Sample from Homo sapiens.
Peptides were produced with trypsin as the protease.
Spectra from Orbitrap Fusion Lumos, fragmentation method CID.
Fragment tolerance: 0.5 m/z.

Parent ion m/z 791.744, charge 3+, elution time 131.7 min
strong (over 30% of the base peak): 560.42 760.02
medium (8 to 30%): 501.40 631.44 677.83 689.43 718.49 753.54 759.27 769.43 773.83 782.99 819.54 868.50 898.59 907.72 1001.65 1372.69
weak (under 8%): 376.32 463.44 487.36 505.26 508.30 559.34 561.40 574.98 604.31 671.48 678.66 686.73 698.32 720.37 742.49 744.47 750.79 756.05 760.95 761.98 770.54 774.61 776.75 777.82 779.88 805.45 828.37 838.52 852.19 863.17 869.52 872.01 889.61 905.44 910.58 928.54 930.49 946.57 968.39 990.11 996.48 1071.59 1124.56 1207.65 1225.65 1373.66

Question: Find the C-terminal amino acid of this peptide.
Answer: Residue: lysine (K).

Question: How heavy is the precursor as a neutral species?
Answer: 2372.210 Da, which is the difference m/z − 1.00728 multiplied by 3.

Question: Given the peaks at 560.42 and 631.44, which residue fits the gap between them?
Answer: A difference of 71.02 is observed; it matches alanine (A), residue mass 71.04.

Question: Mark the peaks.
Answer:
| m/z | ion |
|---|---|
| 376.32 | y1 |
| 463.44 | y2 |
| 501.40 | y8++ |
| 560.42 | y3 |
| 561.40 | y3 isotope |
| 604.31 | b11-H2O++ |
| 631.44 | y4 |
| 677.83 | b12-H2O++ |
| 689.43 | y11++ |
| 698.32 | b5 |
| 718.49 | y5 |
| 753.54 | y13++ |
| 769.43 | b6 |
| 770.54 | b6 isotope |
| 819.54 | b15-H2O++ |
| 838.52 | y15++ |
| 868.50 | b7 |
| 869.52 | b7 isotope |
| 872.01 | b16++ |
| 898.59 | b17-H2O++ |
| 907.72 | b17++ |
| 996.48 | b9 |
| 1001.65 | y8 |
| 1124.56 | b10 |
| 1207.65 | b11-H2O |
| 1225.65 | b11 |
| 1372.69 | b12 |
| 1373.66 | b12 isotope |

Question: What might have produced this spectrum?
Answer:
#1 FQYC(+57.02)VAVGAQTFPSVSAPSK(+229.16), very high

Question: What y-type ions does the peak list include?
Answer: y1, y2, y3, y4, y5, y8, y11, y13 and y15.

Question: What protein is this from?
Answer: Double-stranded RNA-specific adenosine deaminase (ADAR, P55265), residues 646 to 665.

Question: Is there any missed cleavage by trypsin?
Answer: No.

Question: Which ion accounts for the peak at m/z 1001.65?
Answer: The signal at m/z 1001.65 is annotated y8: the last 8 residues (PSVSAPSK), charge 1+.